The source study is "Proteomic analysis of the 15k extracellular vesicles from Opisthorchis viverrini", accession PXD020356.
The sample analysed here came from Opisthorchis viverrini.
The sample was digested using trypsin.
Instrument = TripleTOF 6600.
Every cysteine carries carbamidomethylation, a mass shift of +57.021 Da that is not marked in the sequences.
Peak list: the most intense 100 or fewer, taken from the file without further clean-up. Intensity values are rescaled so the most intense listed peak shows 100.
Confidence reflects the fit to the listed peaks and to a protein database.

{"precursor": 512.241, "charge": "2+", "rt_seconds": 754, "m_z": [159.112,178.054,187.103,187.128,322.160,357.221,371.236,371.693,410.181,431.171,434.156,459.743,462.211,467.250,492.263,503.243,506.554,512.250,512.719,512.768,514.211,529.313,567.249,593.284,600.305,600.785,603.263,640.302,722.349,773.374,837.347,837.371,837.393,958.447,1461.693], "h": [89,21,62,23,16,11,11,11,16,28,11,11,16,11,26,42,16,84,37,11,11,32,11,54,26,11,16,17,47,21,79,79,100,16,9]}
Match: SVDETAVM[+15.9949]R
Estimated confidence: firm, 99%
Lower-ranked matches: -
Modifications: oxidation on M8
Share of listed intensity explained: 39%
Bond coverage: 6 of 8
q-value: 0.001
Protein match: ABC transporter, ATP-binding protein (T265_13344, A0A075A1W2)
Protein positions: 812-820
Taxon: Opisthorchis viverrini
What each peak is: 159.112 (a2); 837.371 (y7); 722.349 (y6); 503.243 (precursor-18^2); 529.313 (y5-64); 431.171 (b4); 492.263 (y4); 773.374 (y7-64); 322.160 (y2); 410.181 (y7-18^2); 603.263 (b6); 514.211 (b5-18)